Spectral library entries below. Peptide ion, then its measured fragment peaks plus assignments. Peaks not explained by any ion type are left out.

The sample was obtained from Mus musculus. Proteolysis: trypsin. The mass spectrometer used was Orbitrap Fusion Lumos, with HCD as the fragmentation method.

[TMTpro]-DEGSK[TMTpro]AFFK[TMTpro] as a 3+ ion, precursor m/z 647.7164
305.215;39 <whole tag>
420.242;50 <b1+>
451.321;100 <y1+>
549.285;22 <b2+>
563.324;19 <b5++>
598.390;40 <y2+>
598.844;22 <b6++>
672.378;25 <b7++>
696.929;18 <y7++>
745.460;40 <y3+>
745.913;20 <b8++>
761.452;23 <y8++>
816.497;28 <y4+>
Probability: 99%